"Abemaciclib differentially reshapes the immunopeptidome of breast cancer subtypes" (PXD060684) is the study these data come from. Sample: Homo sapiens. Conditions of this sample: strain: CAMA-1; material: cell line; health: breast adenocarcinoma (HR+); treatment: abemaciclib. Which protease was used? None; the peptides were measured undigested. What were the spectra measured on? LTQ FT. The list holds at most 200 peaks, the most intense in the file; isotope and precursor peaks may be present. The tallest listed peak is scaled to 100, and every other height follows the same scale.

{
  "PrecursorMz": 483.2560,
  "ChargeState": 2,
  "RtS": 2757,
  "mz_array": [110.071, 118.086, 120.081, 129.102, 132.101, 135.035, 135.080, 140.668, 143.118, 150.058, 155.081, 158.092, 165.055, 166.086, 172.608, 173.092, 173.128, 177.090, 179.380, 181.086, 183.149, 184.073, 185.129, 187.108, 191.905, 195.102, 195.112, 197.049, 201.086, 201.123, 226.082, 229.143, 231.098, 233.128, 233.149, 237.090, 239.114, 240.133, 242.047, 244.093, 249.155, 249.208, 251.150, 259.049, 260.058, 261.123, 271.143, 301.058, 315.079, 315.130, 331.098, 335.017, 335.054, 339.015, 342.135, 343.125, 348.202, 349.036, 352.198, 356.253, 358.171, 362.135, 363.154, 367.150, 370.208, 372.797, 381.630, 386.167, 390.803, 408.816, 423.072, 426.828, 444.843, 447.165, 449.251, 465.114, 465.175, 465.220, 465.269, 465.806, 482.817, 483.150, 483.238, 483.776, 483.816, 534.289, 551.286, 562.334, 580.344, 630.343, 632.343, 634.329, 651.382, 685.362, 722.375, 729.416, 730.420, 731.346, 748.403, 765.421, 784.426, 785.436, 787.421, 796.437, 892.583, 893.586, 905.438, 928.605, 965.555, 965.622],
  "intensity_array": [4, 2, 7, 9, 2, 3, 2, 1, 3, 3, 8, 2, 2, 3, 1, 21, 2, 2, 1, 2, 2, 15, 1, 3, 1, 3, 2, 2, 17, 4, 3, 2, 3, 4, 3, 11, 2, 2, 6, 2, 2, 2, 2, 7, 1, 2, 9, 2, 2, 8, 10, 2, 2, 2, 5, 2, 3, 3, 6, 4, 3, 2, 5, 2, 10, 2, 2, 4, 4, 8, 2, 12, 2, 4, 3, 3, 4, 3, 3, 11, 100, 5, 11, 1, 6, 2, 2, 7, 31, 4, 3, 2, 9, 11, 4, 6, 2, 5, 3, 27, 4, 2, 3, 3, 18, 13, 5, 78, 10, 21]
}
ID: AENAPLHTL (confidence 0.99)
PTMs: none
Calculated mass: 964.4978 Da
Mass error: -0.4 ppm
Cleavages seen: 6 of 8
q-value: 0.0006
Taxon: Homo sapiens
Precursor neutral mass: 964.497 Da
Residues whose order the peaks leave open: A1-E2, P5-L6
Peak assignments:
580.344	y5
765.421	y7
173.092	a2
201.086	b2
370.208	y3
651.382	y6
315.130	b3
562.334	y5-H2O
352.198	y3-H2O
386.167	b4
110.071	imm(H)
233.149	y2
748.403	y7-NH3
358.171	a4
449.251	PLHT internal
348.202	PLH internal
132.101	y1